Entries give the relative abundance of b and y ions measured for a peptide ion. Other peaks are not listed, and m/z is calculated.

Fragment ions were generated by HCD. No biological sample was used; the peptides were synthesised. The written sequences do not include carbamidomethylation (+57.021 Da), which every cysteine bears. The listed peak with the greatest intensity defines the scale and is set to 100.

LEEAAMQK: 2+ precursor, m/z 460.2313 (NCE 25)
147.113 3 y1
243.134 50 b2
274.647 1 y5(2+)
275.171 5 y2
339.168 1 y6(2+)
372.177 6 b3
403.689 1 y7(2+)
406.212 7 y3
443.214 2 b4
477.249 10 y4
548.286 21 y5
645.291 1 b6
677.329 100 y6
773.350 1 b7
806.371 35 y7

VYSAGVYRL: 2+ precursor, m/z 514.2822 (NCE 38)
132.102 2 y1
263.139 15 b2
288.203 3 y2
350.171 3 b3
451.266 9 y3
478.230 2 b5
550.335 5 y4
607.356 33 y5
678.393 24 y6
765.425 100 y7
896.462 1 b8
928.489 18 y8

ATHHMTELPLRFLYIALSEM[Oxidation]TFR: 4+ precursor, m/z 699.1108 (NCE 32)
173.092 1 b2
175.119 7 y1
285.639 2 y4(2+)
310.151 10 b3
322.187 7 y2
350.160 2 y5(2+)
393.676 8 y6(2+)
404.674 9 b7(2+)
423.235 12 y3
447.210 10 b4
450.218 6 y7(2+)
461.216 6 b8(2+)
478.915 2 b12(3+)
516.610 4 b13(3+)
570.270 20 y4
570.964 2 b14(3+)
578.250 8 b5
644.335 2 b11(2+)
679.298 3 b6
699.043 3 b18(3+)
699.313 23 y5
717.869 16 b12(2+)
774.411 58 b13(2+)
786.345 67 y6
808.341 10 b7
855.943 100 b14(2+)
888.479 4 y14(2+)
899.429 23 y7
912.485 47 b15(2+)
921.425 10 b8
937.006 17 y15(2+)
948.003 45 b16(2+)
970.466 15 y8
1004.545 3 b17(2+)

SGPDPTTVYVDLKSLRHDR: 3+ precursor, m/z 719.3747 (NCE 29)
145.061 5 b2
175.119 50 y1
242.114 9 b3
357.140 27 b4
512.804 32 y8(2+)
570.318 21 y9(2+)
619.852 7 y10(2+)
687.351 8 b13(2+)
701.383 28 y11(2+)
750.918 22 y12(2+)
783.422 19 y6
801.442 34 y13(2+)
851.965 16 y14(2+)
900.492 100 y15(2+)
958.005 11 y16(2+)
1006.532 8 y17(2+)
1024.601 8 y8